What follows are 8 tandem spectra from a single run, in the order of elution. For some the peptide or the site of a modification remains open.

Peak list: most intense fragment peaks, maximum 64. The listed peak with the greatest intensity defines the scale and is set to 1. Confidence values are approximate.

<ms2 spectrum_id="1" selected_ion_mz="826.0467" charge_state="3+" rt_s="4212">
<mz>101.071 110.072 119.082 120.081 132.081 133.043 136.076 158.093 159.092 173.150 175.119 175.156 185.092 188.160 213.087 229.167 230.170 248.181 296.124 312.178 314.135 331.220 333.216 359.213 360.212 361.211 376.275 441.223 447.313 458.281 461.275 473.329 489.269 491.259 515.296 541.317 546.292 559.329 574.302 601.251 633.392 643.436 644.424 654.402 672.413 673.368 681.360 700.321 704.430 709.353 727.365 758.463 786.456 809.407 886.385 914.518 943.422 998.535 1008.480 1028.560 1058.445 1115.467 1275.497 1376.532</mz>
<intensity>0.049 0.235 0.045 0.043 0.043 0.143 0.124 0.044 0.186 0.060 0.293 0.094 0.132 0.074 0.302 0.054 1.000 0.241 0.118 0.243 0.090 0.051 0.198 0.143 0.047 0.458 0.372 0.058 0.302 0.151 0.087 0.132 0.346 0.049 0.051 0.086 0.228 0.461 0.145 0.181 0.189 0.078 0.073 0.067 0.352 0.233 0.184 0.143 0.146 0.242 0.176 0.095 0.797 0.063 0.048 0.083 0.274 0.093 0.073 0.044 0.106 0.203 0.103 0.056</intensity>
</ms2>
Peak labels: 175.119 [y1 +R], 312.178 [y2 +H], 441.223 [y3 +E], 601.251 [y4 +C[+57.0215]], 700.321 [y5 +V], 943.422 [y7 +GW], 1058.445 [y8 +N[+0.9840]], 1115.467 [y9 +G], 1275.497 [y10 +C[+57.0215]], 359.213 [b1 +[+229.1629]-E], 458.281 [b2 +V], 559.329 [b3 +T], 672.413 [b4 +I], 786.456 [b5 +N], 998.535 [b7 +PD], 158.093 [y1-NH3], 541.317 [b3-H2O], 654.402 [b4-H2O], 331.220 [a1], 758.463 [a5], 296.124 [internal-PDT-H2O], 314.135 [internal-PDT], 110.072 [imm(H)], 133.043 [imm(C(cam))], 159.092 [imm(W)], 230.170 [tag ion]
Possible sequences:
#1 [+229.1629]-EVTINPDTTC[+57.0215]GN[+0.9840]GWVC[+57.0215]EHR via the M+1 peak (probable)

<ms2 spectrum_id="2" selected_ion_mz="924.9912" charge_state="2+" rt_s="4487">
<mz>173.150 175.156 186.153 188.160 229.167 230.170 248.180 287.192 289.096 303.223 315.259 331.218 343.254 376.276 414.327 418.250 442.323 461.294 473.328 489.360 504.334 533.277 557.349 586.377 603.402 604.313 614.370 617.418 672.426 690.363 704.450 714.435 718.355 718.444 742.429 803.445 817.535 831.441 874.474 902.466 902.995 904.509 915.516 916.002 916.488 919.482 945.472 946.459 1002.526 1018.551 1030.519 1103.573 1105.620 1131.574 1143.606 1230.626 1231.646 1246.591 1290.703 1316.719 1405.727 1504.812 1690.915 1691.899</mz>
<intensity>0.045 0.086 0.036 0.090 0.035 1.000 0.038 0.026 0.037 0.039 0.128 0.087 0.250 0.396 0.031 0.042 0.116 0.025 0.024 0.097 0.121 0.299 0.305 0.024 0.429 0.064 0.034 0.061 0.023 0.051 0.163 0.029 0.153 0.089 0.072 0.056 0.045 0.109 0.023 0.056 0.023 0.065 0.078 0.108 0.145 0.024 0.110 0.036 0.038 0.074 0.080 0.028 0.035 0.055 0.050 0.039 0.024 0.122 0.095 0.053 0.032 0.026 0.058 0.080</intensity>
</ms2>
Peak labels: 376.276 [y1 +K[+229.1629]], 489.360 [y2 +L], 603.402 [y3 +N], 904.509 [y5 +WN[+0.9840]], 1018.551 [y6 +N], 1316.719 [y9 +ANI], 331.218 [b1 +[+229.1629]-T], 418.250 [b2 +S], 533.277 [b3 +D], 604.313 [b4 +A], 718.355 [b5 +N], 831.441 [b6 +I], 1246.591 [b9 +NWN[+0.9840]], 586.377 [y3-NH3], 303.223 [a1], 690.363 [a5], 803.445 [a6], 916.488 [p-NH3++], 230.170 [tag ion]
Possible sequences:
#1 [+229.1629]-TSDANINWN[+0.9840]NLK[+229.1629] (secure)

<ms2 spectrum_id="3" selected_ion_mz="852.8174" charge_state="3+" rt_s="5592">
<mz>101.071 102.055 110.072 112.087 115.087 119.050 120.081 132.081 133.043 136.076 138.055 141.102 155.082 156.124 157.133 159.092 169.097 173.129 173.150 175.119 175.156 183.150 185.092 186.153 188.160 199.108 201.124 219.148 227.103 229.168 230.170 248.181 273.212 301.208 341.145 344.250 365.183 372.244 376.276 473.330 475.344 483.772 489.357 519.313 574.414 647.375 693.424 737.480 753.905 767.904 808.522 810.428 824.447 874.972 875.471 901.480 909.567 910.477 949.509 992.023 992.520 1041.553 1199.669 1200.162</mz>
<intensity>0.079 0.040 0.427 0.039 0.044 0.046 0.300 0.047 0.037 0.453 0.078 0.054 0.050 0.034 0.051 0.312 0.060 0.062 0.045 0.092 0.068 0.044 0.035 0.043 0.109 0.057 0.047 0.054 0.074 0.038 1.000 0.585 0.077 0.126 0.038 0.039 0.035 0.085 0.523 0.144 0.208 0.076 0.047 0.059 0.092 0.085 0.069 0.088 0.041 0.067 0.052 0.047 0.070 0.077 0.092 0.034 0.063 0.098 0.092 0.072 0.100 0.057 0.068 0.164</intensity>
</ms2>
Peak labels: 376.276 [y1 +K[+229.1629]], 475.344 [y2 +V], 574.414 [y3 +V], 737.480 [y4 +Y], 808.522 [y5 +A], 909.567 [y6 +T], 301.208 [b1 +[+229.1629]-A], 372.244 [b2 +A], 519.313 [b3 +F], 647.375 [b4 +Q], 810.428 [b5 +Y], 483.772 [b6++ +R], 767.904 [b11++], 824.447 [b12++ +L], 874.972 [b13++ +T], 992.023 [b15++ +AY], 1041.553 [b16++ +V], 949.509 [b6-NH3], 901.480 [b14-H2O++], 273.212 [a1], 344.250 [a2], 185.092 [internal-PS], 101.071 [imm(Q)], 112.087 [imm(R-NH3)], 120.081 [imm(F)], 136.076 [imm(Y)], 159.092 [imm(W)], 230.170 [tag ion], 875.471 [b13++ isotope], 992.520 [b15++ isotope]
Possible sequences:
#1 [+229.1629]-AAFQYRPPSTWLTAYVVK[+229.1629] (secure)

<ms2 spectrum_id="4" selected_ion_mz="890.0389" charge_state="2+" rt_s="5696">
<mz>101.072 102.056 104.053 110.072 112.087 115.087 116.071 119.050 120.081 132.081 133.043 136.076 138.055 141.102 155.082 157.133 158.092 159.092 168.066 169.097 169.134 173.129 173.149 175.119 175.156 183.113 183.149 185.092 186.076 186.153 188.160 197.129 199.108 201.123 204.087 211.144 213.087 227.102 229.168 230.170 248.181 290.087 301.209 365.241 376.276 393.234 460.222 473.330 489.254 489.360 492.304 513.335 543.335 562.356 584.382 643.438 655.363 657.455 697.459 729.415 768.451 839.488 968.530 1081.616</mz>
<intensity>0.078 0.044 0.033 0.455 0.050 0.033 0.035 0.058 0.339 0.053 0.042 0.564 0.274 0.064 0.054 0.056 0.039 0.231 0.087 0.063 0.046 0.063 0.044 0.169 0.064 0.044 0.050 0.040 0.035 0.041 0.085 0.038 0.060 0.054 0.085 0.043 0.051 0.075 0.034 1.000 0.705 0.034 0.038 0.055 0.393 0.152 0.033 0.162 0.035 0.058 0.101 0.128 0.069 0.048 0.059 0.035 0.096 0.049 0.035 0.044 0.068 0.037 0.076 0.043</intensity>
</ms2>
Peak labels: 376.276 [y1 +K[+229.1629]], 513.335 [y2 +H], 697.459 [y4 +LA], 562.356 [y8++], 393.234 [b1 +[+229.1629]-Y], 492.304 [b2 +V], 655.363 [b3 +Y], 768.451 [b4 +I], 839.488 [b5 +A], 968.530 [b6 +E], 1081.616 [b7 +L], 365.241 [a1], 102.056 [imm(E)], 110.072 [imm(H)], 136.076 [imm(Y)], 230.170 [tag ion]
Possible sequences:
#1 [+229.1629]-YVYIAELLAHK[+229.1629] via the M+1 peak (secure)

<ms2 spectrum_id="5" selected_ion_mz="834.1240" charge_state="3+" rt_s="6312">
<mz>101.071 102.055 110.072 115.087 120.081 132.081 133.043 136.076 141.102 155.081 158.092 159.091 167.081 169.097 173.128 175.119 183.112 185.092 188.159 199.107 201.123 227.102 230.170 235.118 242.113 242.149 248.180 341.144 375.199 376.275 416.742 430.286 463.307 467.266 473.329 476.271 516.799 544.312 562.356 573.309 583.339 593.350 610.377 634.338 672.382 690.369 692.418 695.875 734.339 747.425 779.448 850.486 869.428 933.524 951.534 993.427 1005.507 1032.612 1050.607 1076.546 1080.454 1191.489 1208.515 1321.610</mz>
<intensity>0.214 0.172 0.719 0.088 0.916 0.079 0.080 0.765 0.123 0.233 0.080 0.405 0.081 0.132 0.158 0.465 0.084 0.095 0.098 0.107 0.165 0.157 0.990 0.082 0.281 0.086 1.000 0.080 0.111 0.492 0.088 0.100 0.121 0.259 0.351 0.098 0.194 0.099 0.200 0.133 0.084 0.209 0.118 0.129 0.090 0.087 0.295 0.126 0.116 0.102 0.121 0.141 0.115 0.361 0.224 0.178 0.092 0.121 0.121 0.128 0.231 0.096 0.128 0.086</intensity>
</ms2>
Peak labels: 376.275 [y1 +K[+229.1629]], 463.307 [y2 +S], 610.377 [y3 +F], 634.338 [b3 +[+229.1629]-EFQ], 747.425 [b4 +I], 1005.507 [b6 +EE], 1076.546 [b7 +A], 593.350 [y3-NH3], 692.418 [y4-NH3], 242.113 [internal-SPG], 101.071 [imm(Q)], 102.055 [imm(E)], 120.081 [imm(F)], 230.170 [tag ion]
Possible sequences:
#1 [+229.1629]-EFQIEEAVISPGFNVFSK[+229.1629] via the M+1 peak (favoured)

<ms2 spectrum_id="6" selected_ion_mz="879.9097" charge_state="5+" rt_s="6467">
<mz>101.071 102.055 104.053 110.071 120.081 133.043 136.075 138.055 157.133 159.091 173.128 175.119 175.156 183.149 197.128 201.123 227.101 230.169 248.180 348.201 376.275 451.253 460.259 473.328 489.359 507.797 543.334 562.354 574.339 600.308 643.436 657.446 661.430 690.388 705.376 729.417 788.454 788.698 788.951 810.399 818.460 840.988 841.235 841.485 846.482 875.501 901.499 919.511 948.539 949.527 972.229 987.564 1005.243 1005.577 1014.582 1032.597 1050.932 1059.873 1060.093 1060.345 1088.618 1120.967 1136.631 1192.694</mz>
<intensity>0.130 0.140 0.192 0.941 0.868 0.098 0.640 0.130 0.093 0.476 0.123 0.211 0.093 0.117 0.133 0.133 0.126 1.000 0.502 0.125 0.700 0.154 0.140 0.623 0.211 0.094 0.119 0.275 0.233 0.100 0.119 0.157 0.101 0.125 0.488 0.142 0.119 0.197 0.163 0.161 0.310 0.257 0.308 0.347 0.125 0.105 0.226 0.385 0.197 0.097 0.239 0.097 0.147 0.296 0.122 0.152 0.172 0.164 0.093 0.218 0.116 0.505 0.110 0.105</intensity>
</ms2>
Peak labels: 175.119 [y1 +R], 600.308 [y5], 1136.631 [y15++], 972.229 [y19+++], 1005.243 [y20+++ +V], 1050.932 [y21+++ +H], 1088.618 [y22+++ +L], 1120.967 [y23+++ +P], 574.339 [b4], 705.376 [b5 +M], 818.460 [b6 +L], 919.511 [b7 +T], 1032.597 [b8 +L], 690.388 [b11++ +PLH], 901.499 [b7-H2O], 1014.582 [b8-H2O], 348.201 [internal-PLH], 101.071 [imm(Q)], 102.055 [imm(E)], 104.053 [imm(M)], 110.071 [imm(H)], 159.091 [imm(W)], 230.169 [tag ion], 1005.577 [y20+++ isotope]
Possible sequences:
#1 [+229.1629]-SLSGMLTLPLHVGEK[+229.1629]VWLEAK[+229.1629]VETEK[+229.1629]PEQAR via the M+3 peak (probable)

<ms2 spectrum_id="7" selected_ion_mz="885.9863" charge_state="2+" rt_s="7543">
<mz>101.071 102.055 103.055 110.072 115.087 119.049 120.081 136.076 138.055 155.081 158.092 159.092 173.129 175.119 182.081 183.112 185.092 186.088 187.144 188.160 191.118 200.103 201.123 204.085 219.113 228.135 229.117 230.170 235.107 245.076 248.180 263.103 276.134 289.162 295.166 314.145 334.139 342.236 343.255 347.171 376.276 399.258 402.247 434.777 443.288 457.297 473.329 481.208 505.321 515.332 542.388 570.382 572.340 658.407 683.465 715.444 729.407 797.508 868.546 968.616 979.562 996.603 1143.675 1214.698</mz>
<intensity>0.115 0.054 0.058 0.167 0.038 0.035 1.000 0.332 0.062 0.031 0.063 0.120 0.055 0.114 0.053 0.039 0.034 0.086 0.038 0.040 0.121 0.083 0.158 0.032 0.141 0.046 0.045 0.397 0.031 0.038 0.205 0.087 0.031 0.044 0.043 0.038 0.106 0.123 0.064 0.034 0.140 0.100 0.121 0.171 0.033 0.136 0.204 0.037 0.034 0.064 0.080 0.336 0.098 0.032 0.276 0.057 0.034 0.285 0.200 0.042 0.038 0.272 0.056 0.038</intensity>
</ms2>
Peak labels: 182.081 [y1 +Y], 295.166 [y2 +L], 343.255 [b1 +[+229.1629]-L], 457.297 [b2 +N], 570.382 [b3 +L], 683.465 [b4 +L], 797.508 [b5 +N], 868.546 [b6 +A], 996.603 [b7 +Q], 1143.675 [b8 +F], 542.388 [a3], 158.092 [internal-NA-CO], 186.088 [internal-NA], 191.118 [internal-FA-CO], 200.103 [internal-AQ], 201.123 [internal-DL-CO], 219.113 [internal-FA], 228.135 [internal-NL], 229.117 [internal-DL], 235.107 [internal-FD-CO], 263.103 [internal-FD], 276.134 [internal-QF], 314.145 [internal-NAQ], 334.139 [internal-AFD], 347.171 [internal-AQF], 481.208 [internal-FAFD], 101.071 [imm(Q)], 120.081 [imm(F)], 136.076 [imm(Y)], 230.170 [tag ion]
Possible sequences:
#1 [+229.1629]-LNLLNAQFAFDLY (secure)

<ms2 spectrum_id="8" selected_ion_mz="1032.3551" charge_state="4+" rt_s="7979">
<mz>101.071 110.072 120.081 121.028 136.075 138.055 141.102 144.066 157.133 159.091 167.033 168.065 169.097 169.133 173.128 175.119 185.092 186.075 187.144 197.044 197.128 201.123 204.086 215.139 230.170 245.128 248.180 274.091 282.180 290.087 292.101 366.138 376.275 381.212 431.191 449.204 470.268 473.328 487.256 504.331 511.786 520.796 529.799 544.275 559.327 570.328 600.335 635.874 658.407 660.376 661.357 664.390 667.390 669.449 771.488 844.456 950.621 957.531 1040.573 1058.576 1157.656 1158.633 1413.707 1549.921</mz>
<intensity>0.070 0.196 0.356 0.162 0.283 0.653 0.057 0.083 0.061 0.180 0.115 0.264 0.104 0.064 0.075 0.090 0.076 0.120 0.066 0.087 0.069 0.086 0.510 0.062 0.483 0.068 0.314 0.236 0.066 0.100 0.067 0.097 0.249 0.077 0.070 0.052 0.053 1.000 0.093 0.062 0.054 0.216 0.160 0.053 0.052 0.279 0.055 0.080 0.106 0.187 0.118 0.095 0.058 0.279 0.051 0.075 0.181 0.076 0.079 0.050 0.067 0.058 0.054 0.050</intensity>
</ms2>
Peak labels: 376.275 [y1 +K[+229.1629]], 473.328 [y2 +P], 669.449 [y4 +PV], 950.621 [y7 +PAL], 559.327 [b3 +[+229.1629]-EIS], 660.376 [b4 +T], 844.456 [b6 +PS], 957.531 [b7 +I], 1157.656 [b9 +TV], 1040.573 [b8-H2O], 282.180 [internal-LPA], 449.204 [internal-PSYT], 487.256 [internal-PFLE], 600.335 [internal-PFLEL], 661.357 [internal-PSYTLV], 120.081 [imm(F)], 136.075 [imm(Y)], 230.170 [tag ion]
Possible sequences:
#1 [+229.1629]-EISTPSITVLGSSISVPSYTLVLPFLELPALPVPK[+229.1629] via the M+3 peak (probable)

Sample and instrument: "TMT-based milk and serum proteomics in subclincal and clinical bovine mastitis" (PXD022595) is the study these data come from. Taxon: Bos taurus. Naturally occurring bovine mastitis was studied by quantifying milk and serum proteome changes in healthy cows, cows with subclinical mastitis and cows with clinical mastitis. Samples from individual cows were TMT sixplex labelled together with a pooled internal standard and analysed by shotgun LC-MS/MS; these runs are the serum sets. Conditions of this sample: material: serum. Proteins were digested with trypsin. The mass spectrometer was Q Exactive.